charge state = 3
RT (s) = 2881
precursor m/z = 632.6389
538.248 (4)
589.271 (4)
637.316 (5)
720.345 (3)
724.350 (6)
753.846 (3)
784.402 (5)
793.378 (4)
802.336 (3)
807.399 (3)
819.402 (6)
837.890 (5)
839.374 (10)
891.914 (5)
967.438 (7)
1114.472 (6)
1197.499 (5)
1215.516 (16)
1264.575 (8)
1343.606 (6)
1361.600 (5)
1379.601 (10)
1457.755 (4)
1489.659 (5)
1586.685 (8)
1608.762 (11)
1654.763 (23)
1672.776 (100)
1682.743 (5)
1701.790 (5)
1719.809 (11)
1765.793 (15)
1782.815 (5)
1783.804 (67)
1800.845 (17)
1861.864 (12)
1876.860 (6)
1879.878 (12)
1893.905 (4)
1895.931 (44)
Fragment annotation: nothing assigned
Peptide call: none found
Precursor neutral mass: 1894.895 Da

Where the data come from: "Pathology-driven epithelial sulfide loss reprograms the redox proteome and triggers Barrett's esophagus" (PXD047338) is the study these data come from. The biological source of the sample is Homo sapiens. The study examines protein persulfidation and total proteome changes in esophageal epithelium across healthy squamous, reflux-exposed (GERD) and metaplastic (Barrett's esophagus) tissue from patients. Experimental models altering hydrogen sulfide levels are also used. Sample details: material: esophageal biopsy. The proteins had been digested by trypsin. The data come from timsTOF Pro 2.